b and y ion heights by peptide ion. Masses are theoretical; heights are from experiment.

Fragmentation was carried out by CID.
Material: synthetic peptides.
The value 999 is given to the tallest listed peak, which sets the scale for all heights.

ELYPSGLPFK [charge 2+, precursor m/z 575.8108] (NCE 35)
<peaks>
#1 MZ = 243.134 abundance = 89 ann = b2
#2 MZ = 281.173 abundance = 2 ann = y5 2+
#3 MZ = 294.181 abundance = 25 ann = y2
#4 MZ = 373.216 abundance = 829 ann = y7 2+
#5 MZ = 391.234 abundance = 251 ann = y3
#6 MZ = 406.197 abundance = 155 ann = b3
#7 MZ = 454.747 abundance = 266 ann = y8 2+
#8 MZ = 503.250 abundance = 72 ann = b4
#9 MZ = 504.318 abundance = 113 ann = y4
#10 MZ = 511.289 abundance = 53 ann = y9 2+
#11 MZ = 561.340 abundance = 193 ann = y5
#12 MZ = 590.282 abundance = 9 ann = b5
#13 MZ = 647.304 abundance = 23 ann = b6
#14 MZ = 648.372 abundance = 76 ann = y6
#15 MZ = 745.424 abundance = 999 ann = y7
#16 MZ = 760.388 abundance = 70 ann = b7
#17 MZ = 857.440 abundance = 16 ann = b8
#18 MZ = 908.488 abundance = 187 ann = y8
#19 MZ = 1004.509 abundance = 37 ann = b9
#20 MZ = 1021.572 abundance = 30 ann = y9
</peaks>

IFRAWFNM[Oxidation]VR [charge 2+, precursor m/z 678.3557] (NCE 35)
<peaks>
#1 MZ = 261.160 abundance = 186 ann = b2
#2 MZ = 274.187 abundance = 295 ann = y2
#3 MZ = 341.671 abundance = 185 ann = y5 2+
#4 MZ = 411.227 abundance = 41 ann = b6 2+
#5 MZ = 417.261 abundance = 823 ann = b3
#6 MZ = 421.223 abundance = 138 ann = y3
#7 MZ = 468.248 abundance = 268 ann = b7 2+
#8 MZ = 470.229 abundance = 158 ann = y7 2+
#9 MZ = 488.298 abundance = 311 ann = b4
#10 MZ = 535.266 abundance = 487 ann = y4
#11 MZ = 541.766 abundance = 526 ann = b8 2+
#12 MZ = 548.279 abundance = 613 ann = y8 2+
#13 MZ = 591.300 abundance = 648 ann = b9 2+
#14 MZ = 621.814 abundance = 545 ann = y9 2+
#15 MZ = 674.377 abundance = 75 ann = b5
#16 MZ = 682.334 abundance = 140 ann = y5
#17 MZ = 821.446 abundance = 798 ann = b6
#18 MZ = 868.413 abundance = 999 ann = y6
#19 MZ = 935.489 abundance = 629 ann = b7
#20 MZ = 939.451 abundance = 982 ann = y7
#21 MZ = 1082.524 abundance = 272 ann = b8
#22 MZ = 1095.552 abundance = 176 ann = y8
#23 MZ = 1181.592 abundance = 842 ann = b9
</peaks>

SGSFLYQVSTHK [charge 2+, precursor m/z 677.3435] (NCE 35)
<peaks>
#1 MZ = 232.093 abundance = 19 ann = b3
#2 MZ = 284.172 abundance = 35 ann = y2
#3 MZ = 350.193 abundance = 4 ann = y6 2+
#4 MZ = 379.161 abundance = 42 ann = b4
#5 MZ = 385.219 abundance = 74 ann = y3
#6 MZ = 431.725 abundance = 18 ann = y7 2+
#7 MZ = 472.251 abundance = 298 ann = y4
#8 MZ = 488.267 abundance = 41 ann = y8 2+
#9 MZ = 492.245 abundance = 117 ann = b5
#10 MZ = 561.801 abundance = 215 ann = y9 2+
#11 MZ = 571.320 abundance = 223 ann = y5
#12 MZ = 604.291 abundance = 11 ann = b11 2+
#13 MZ = 605.317 abundance = 200 ann = y10 2+
#14 MZ = 633.828 abundance = 34 ann = y11 2+
#15 MZ = 655.309 abundance = 62 ann = b6
#16 MZ = 699.378 abundance = 276 ann = y6
#17 MZ = 783.367 abundance = 47 ann = b7
#18 MZ = 862.442 abundance = 999 ann = y7
#19 MZ = 882.436 abundance = 127 ann = b8
#20 MZ = 969.468 abundance = 39 ann = b9
#21 MZ = 975.526 abundance = 336 ann = y8
#22 MZ = 1070.515 abundance = 9 ann = b10
#23 MZ = 1122.594 abundance = 58 ann = y9
#24 MZ = 1207.574 abundance = 65 ann = b11
#25 MZ = 1209.626 abundance = 10 ann = y10
#26 MZ = 1266.648 abundance = 1 ann = y11
</peaks>

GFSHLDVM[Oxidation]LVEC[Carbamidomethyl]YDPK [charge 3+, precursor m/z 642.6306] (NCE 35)
<peaks>
#1 MZ = 205.097 abundance = 3 ann = b2
#2 MZ = 215.098 abundance = 8 ann = b4 2+
#3 MZ = 244.166 abundance = 170 ann = y2
#4 MZ = 292.129 abundance = 2 ann = b3
#5 MZ = 329.153 abundance = 8 ann = b6 2+
#6 MZ = 341.647 abundance = 8 ann = y5 2+
#7 MZ = 359.193 abundance = 62 ann = y3
#8 MZ = 406.168 abundance = 55 ann = y6 2+
#9 MZ = 429.188 abundance = 7 ann = b4
#10 MZ = 452.205 abundance = 154 ann = b8 2+
#11 MZ = 455.702 abundance = 114 ann = y7 2+
#12 MZ = 508.747 abundance = 456 ann = b9 2+
#13 MZ = 512.244 abundance = 86 ann = y8 2+
#14 MZ = 522.256 abundance = 100 ann = y4
#15 MZ = 542.272 abundance = 33 ann = b5
#16 MZ = 558.281 abundance = 913 ann = b10 2+
#17 MZ = 585.762 abundance = 73 ann = y9 2+
#18 MZ = 622.803 abundance = 296 ann = b11 2+
#19 MZ = 635.296 abundance = 31 ann = y10 2+
#20 MZ = 657.299 abundance = 34 ann = b6
#21 MZ = 682.286 abundance = 206 ann = y5
#22 MZ = 692.810 abundance = 3 ann = y11 2+
#23 MZ = 702.818 abundance = 98 ann = b12 2+
#24 MZ = 749.352 abundance = 8 ann = y12 2+
#25 MZ = 756.367 abundance = 70 ann = b7
#26 MZ = 784.350 abundance = 164 ann = b13 2+
#27 MZ = 811.329 abundance = 999 ann = y6
#28 MZ = 841.863 abundance = 530 ann = b14 2+
#29 MZ = 861.397 abundance = 9 ann = y14 2+
#30 MZ = 890.389 abundance = 54 ann = b15 2+
#31 MZ = 903.403 abundance = 106 ann = b8
#32 MZ = 910.398 abundance = 168 ann = y7
#33 MZ = 1016.487 abundance = 149 ann = b9
#34 MZ = 1023.482 abundance = 57 ann = y8
#35 MZ = 1115.555 abundance = 81 ann = b10
#36 MZ = 1170.517 abundance = 2 ann = y9
#37 MZ = 1244.598 abundance = 22 ann = b11
#38 MZ = 1269.585 abundance = 2 ann = y10
</peaks>

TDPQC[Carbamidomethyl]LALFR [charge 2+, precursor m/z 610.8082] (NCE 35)
<peaks>
#1 MZ = 175.119 abundance = 2 ann = y1
#2 MZ = 217.082 abundance = 8 ann = b2
#3 MZ = 310.200 abundance = 1 ann = y5 2+
#4 MZ = 314.135 abundance = 1 ann = b3
#5 MZ = 322.187 abundance = 26 ann = y2
#6 MZ = 390.215 abundance = 1 ann = y6 2+
#7 MZ = 435.271 abundance = 32 ann = y3
#8 MZ = 442.193 abundance = 5 ann = b4
#9 MZ = 454.245 abundance = 2 ann = y7 2+
#10 MZ = 502.771 abundance = 999 ann = y8 2+
#11 MZ = 506.309 abundance = 26 ann = y4
#12 MZ = 560.284 abundance = 8 ann = y9 2+
#13 MZ = 602.224 abundance = 20 ann = b5
#14 MZ = 619.393 abundance = 13 ann = y5
#15 MZ = 715.308 abundance = 20 ann = b6
#16 MZ = 779.423 abundance = 31 ann = y6
#17 MZ = 786.345 abundance = 27 ann = b7
#18 MZ = 899.429 abundance = 22 ann = b8
#19 MZ = 907.482 abundance = 7 ann = y7
#20 MZ = 1004.535 abundance = 42 ann = y8
#21 MZ = 1046.498 abundance = 13 ann = b9
#22 MZ = 1119.562 abundance = 1 ann = y9
</peaks>

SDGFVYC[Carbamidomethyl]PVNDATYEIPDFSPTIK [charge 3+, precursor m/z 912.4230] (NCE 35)
<peaks>
#1 MZ = 260.088 abundance = 4 ann = b3
#2 MZ = 260.197 abundance = 4 ann = y2
#3 MZ = 346.703 abundance = 8 ann = y6 2+
#4 MZ = 361.245 abundance = 28 ann = y3
#5 MZ = 404.216 abundance = 19 ann = y7 2+
#6 MZ = 407.156 abundance = 34 ann = b4
#7 MZ = 452.742 abundance = 65 ann = y8 2+
#8 MZ = 458.297 abundance = 54 ann = y4
#9 MZ = 506.225 abundance = 141 ann = b5
#10 MZ = 509.284 abundance = 77 ann = y9 2+
#11 MZ = 545.329 abundance = 37 ann = y5
#12 MZ = 573.806 abundance = 24 ann = y10 2+
#13 MZ = 655.337 abundance = 43 ann = y11 2+
#14 MZ = 669.288 abundance = 231 ann = b6
#15 MZ = 692.398 abundance = 83 ann = y6
#16 MZ = 705.861 abundance = 75 ann = y12 2+
#17 MZ = 741.380 abundance = 25 ann = y13 2+
#18 MZ = 807.425 abundance = 61 ann = y7
#19 MZ = 829.319 abundance = 305 ann = b7
#20 MZ = 855.915 abundance = 130 ann = y15 2+
#21 MZ = 904.477 abundance = 999 ann = y8
#22 MZ = 905.449 abundance = 278 ann = y16 2+
#23 MZ = 953.975 abundance = 215 ann = y17 2+
#24 MZ = 1017.562 abundance = 225 ann = y9
#25 MZ = 1025.440 abundance = 149 ann = b9
#26 MZ = 1033.991 abundance = 357 ann = y18 2+
#27 MZ = 1115.522 abundance = 473 ann = y19 2+
#28 MZ = 1139.483 abundance = 117 ann = b10
#29 MZ = 1146.604 abundance = 215 ann = y10
#30 MZ = 1238.591 abundance = 52 ann = y21 2+
#31 MZ = 1254.510 abundance = 320 ann = b11
#32 MZ = 1309.667 abundance = 63 ann = y11
#33 MZ = 1324.615 abundance = 84 ann = y23 2+
#34 MZ = 1325.547 abundance = 72 ann = b12
#35 MZ = 1410.715 abundance = 75 ann = y12
#36 MZ = 1426.594 abundance = 156 ann = b13
#37 MZ = 1589.658 abundance = 43 ann = b14
#38 MZ = 1596.779 abundance = 9 ann = y14
#39 MZ = 1718.700 abundance = 124 ann = b15
#40 MZ = 1831.784 abundance = 105 ann = b16
</peaks>

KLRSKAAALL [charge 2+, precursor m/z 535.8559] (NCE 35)
<peaks>
#1 MZ = 242.186 abundance = 2 ann = b2
#2 MZ = 245.186 abundance = 23 ann = y2
#3 MZ = 307.211 abundance = 3 ann = b5 2+
#4 MZ = 316.223 abundance = 3 ann = y3
#5 MZ = 337.216 abundance = 1 ann = y7 2+
#6 MZ = 342.729 abundance = 7 ann = b6 2+
#7 MZ = 378.248 abundance = 34 ann = b7 2+
#8 MZ = 387.260 abundance = 3 ann = y4
#9 MZ = 398.287 abundance = 23 ann = b3
#10 MZ = 413.767 abundance = 142 ann = b8 2+
#11 MZ = 415.266 abundance = 3 ann = y8 2+
#12 MZ = 458.297 abundance = 8 ann = y5
#13 MZ = 470.309 abundance = 999 ann = b9 2+
#14 MZ = 471.808 abundance = 27 ann = y9 2+
#15 MZ = 485.319 abundance = 12 ann = b4
#16 MZ = 586.392 abundance = 2 ann = y6
#17 MZ = 613.414 abundance = 31 ann = b5
#18 MZ = 673.424 abundance = 7 ann = y7
#19 MZ = 684.452 abundance = 24 ann = b6
#20 MZ = 755.489 abundance = 49 ann = b7
#21 MZ = 826.526 abundance = 53 ann = b8
#22 MZ = 829.525 abundance = 7 ann = y8
#23 MZ = 939.610 abundance = 5 ann = b9
#24 MZ = 942.609 abundance = 5 ann = y9
</peaks>

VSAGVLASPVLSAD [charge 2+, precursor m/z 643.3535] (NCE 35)
<peaks>
#1 MZ = 187.108 abundance = 5 ann = b2
#2 MZ = 205.082 abundance = 28 ann = y2
#3 MZ = 258.145 abundance = 2 ann = b3
#4 MZ = 292.114 abundance = 117 ann = y3
#5 MZ = 315.166 abundance = 44 ann = b4
#6 MZ = 405.198 abundance = 91 ann = y4
#7 MZ = 414.235 abundance = 288 ann = b5
#8 MZ = 504.266 abundance = 43 ann = y5
#9 MZ = 527.319 abundance = 158 ann = b6
#10 MZ = 598.356 abundance = 750 ann = b7
#11 MZ = 601.319 abundance = 510 ann = y6
#12 MZ = 685.388 abundance = 207 ann = b8
#13 MZ = 688.351 abundance = 999 ann = y7
#14 MZ = 759.388 abundance = 209 ann = y8
#15 MZ = 782.441 abundance = 16 ann = b9
#16 MZ = 872.472 abundance = 590 ann = y9
#17 MZ = 881.509 abundance = 175 ann = b10
#18 MZ = 971.541 abundance = 4 ann = y10
#19 MZ = 994.593 abundance = 265 ann = b11
#20 MZ = 1028.562 abundance = 15 ann = y11
#21 MZ = 1081.625 abundance = 113 ann = b12
#22 MZ = 1099.599 abundance = 13 ann = y12
#23 MZ = 1152.662 abundance = 9 ann = b13
#24 MZ = 1186.631 abundance = 5 ann = y13
</peaks>

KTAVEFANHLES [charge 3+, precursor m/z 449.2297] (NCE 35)
<peaks>
#1 MZ = 151.097 abundance = 1 ann = b3 2+
#2 MZ = 230.150 abundance = 6 ann = b2
#3 MZ = 235.092 abundance = 9 ann = y2
#4 MZ = 243.121 abundance = 6 ann = y4 2+
#5 MZ = 265.153 abundance = 16 ann = b5 2+
#6 MZ = 300.143 abundance = 8 ann = y5 2+
#7 MZ = 301.187 abundance = 4 ann = b3
#8 MZ = 335.661 abundance = 8 ann = y6 2+
#9 MZ = 338.687 abundance = 21 ann = b6 2+
#10 MZ = 348.177 abundance = 10 ann = y3
#11 MZ = 374.205 abundance = 59 ann = b7 2+
#12 MZ = 400.255 abundance = 101 ann = b4
#13 MZ = 409.196 abundance = 42 ann = y7 2+
#14 MZ = 473.717 abundance = 3 ann = y8 2+
#15 MZ = 485.235 abundance = 6 ann = y4
#16 MZ = 499.756 abundance = 15 ann = b9 2+
#17 MZ = 523.251 abundance = 3 ann = y9 2+
#18 MZ = 529.298 abundance = 78 ann = b5
#19 MZ = 556.298 abundance = 71 ann = b10 2+
#20 MZ = 599.278 abundance = 56 ann = y5
#21 MZ = 609.293 abundance = 13 ann = y11 2+
#22 MZ = 620.820 abundance = 999 ann = b11 2+
#23 MZ = 670.315 abundance = 17 ann = y6
#24 MZ = 676.366 abundance = 36 ann = b6
#25 MZ = 747.404 abundance = 3 ann = b7
#26 MZ = 817.384 abundance = 8 ann = y7
#27 MZ = 861.446 abundance = 1 ann = b8
#28 MZ = 946.427 abundance = 1 ann = y8
#29 MZ = 998.505 abundance = 1 ann = b9
#30 MZ = 1045.495 abundance = 1 ann = y9
#31 MZ = 1111.589 abundance = 1 ann = b10
</peaks>

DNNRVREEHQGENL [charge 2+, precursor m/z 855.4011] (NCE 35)
<peaks>
#1 MZ = 246.145 abundance = 1 ann = y2
#2 MZ = 344.120 abundance = 1 ann = b3
#3 MZ = 432.209 abundance = 2 ann = y4
#4 MZ = 500.221 abundance = 23 ann = b4
#5 MZ = 507.242 abundance = 9 ann = b8 2+
#6 MZ = 560.267 abundance = 26 ann = y5
#7 MZ = 575.771 abundance = 9 ann = b9 2+
#8 MZ = 599.290 abundance = 11 ann = b5
#9 MZ = 668.311 abundance = 45 ann = b11 2+
#10 MZ = 683.845 abundance = 32 ann = y11 2+
#11 MZ = 697.326 abundance = 155 ann = y6
#12 MZ = 732.832 abundance = 210 ann = b12 2+
#13 MZ = 755.391 abundance = 82 ann = b6
#14 MZ = 789.854 abundance = 353 ann = b13 2+
#15 MZ = 797.888 abundance = 999 ann = y13 2+
#16 MZ = 826.369 abundance = 43 ann = y7
#17 MZ = 884.433 abundance = 31 ann = b7
#18 MZ = 955.412 abundance = 27 ann = y8
#19 MZ = 1013.476 abundance = 59 ann = b8
#20 MZ = 1111.513 abundance = 16 ann = y9
#21 MZ = 1150.535 abundance = 6 ann = b9
#22 MZ = 1210.581 abundance = 34 ann = y10
#23 MZ = 1578.700 abundance = 2 ann = b13
</peaks>

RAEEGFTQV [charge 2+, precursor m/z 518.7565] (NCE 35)
<peaks>
#1 MZ = 228.146 abundance = 151 ann = b2
#2 MZ = 246.145 abundance = 167 ann = y2
#3 MZ = 272.130 abundance = 3 ann = b5 2+
#4 MZ = 345.664 abundance = 42 ann = b6 2+
#5 MZ = 347.193 abundance = 310 ann = y3
#6 MZ = 357.188 abundance = 82 ann = b3
#7 MZ = 396.188 abundance = 569 ann = b7 2+
#8 MZ = 460.217 abundance = 913 ann = b8 2+
#9 MZ = 486.231 abundance = 102 ann = b4
#10 MZ = 494.261 abundance = 24 ann = y4
#11 MZ = 543.252 abundance = 65 ann = b5
#12 MZ = 551.282 abundance = 37 ann = y5
#13 MZ = 680.325 abundance = 47 ann = y6
#14 MZ = 690.321 abundance = 999 ann = b6
#15 MZ = 791.368 abundance = 483 ann = b7
#16 MZ = 809.368 abundance = 9 ann = y7
#17 MZ = 919.427 abundance = 319 ann = b8
</peaks>

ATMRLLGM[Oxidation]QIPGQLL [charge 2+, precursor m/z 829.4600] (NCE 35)
<peaks>
#1 MZ = 245.186 abundance = 4 ann = y2
#2 MZ = 372.215 abundance = 3 ann = b7 2+
#3 MZ = 373.245 abundance = 8 ann = y3
#4 MZ = 430.266 abundance = 3 ann = y4
#5 MZ = 460.234 abundance = 7 ann = b4
#6 MZ = 527.319 abundance = 571 ann = y5
#7 MZ = 566.304 abundance = 21 ann = b10 2+
#8 MZ = 573.318 abundance = 15 ann = b5
#9 MZ = 614.831 abundance = 6 ann = b11 2+
#10 MZ = 640.403 abundance = 34 ann = y6
#11 MZ = 643.341 abundance = 10 ann = b12 2+
#12 MZ = 677.897 abundance = 3 ann = y12 2+
#13 MZ = 686.402 abundance = 75 ann = b6
#14 MZ = 707.371 abundance = 143 ann = b13 2+
#15 MZ = 743.418 abundance = 25 ann = y13 2+
#16 MZ = 743.423 abundance = 25 ann = b7
#17 MZ = 763.913 abundance = 317 ann = b14 2+
#18 MZ = 768.461 abundance = 31 ann = y7
#19 MZ = 890.459 abundance = 27 ann = b8
#20 MZ = 915.497 abundance = 16 ann = y8
#21 MZ = 972.518 abundance = 54 ann = y9
#22 MZ = 1018.517 abundance = 44 ann = b9
#23 MZ = 1085.602 abundance = 9 ann = y10
#24 MZ = 1131.601 abundance = 999 ann = b10
#25 MZ = 1198.686 abundance = 9 ann = y11
#26 MZ = 1228.654 abundance = 6 ann = b11
#27 MZ = 1285.676 abundance = 10 ann = b12
#28 MZ = 1354.787 abundance = 2 ann = y12
#29 MZ = 1413.734 abundance = 6 ann = b13
#30 MZ = 1485.828 abundance = 1 ann = y13
</peaks>

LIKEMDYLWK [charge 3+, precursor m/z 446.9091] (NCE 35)
<peaks>
#1 MZ = 147.113 abundance = 20 ann = y1
#2 MZ = 167.100 abundance = 1 ann = y2 2+
#3 MZ = 178.139 abundance = 1 ann = b3 2+
#4 MZ = 223.642 abundance = 12 ann = y3 2+
#5 MZ = 227.175 abundance = 111 ann = b2
#6 MZ = 305.173 abundance = 62 ann = y4 2+
#7 MZ = 308.180 abundance = 8 ann = b5 2+
#8 MZ = 333.192 abundance = 107 ann = y2
#9 MZ = 355.270 abundance = 6 ann = b3
#10 MZ = 362.687 abundance = 17 ann = y5 2+
#11 MZ = 365.694 abundance = 135 ann = b6 2+
#12 MZ = 428.207 abundance = 81 ann = y6 2+
#13 MZ = 447.225 abundance = 1 ann = b7 2+
#14 MZ = 484.313 abundance = 10 ann = b4
#15 MZ = 492.728 abundance = 3 ann = y7 2+
#16 MZ = 556.776 abundance = 999 ann = y8 2+
#17 MZ = 596.807 abundance = 9 ann = b9 2+
#18 MZ = 609.340 abundance = 159 ann = y4
#19 MZ = 613.318 abundance = 342 ann = y9 2+
#20 MZ = 615.353 abundance = 25 ann = b5
#21 MZ = 724.366 abundance = 58 ann = y5
#22 MZ = 730.380 abundance = 62 ann = b6
#23 MZ = 855.407 abundance = 9 ann = y6
#24 MZ = 893.444 abundance = 24 ann = b7
#25 MZ = 984.450 abundance = 39 ann = y7
#26 MZ = 1006.528 abundance = 9 ann = b8
#27 MZ = 1112.544 abundance = 1 ann = y8
</peaks>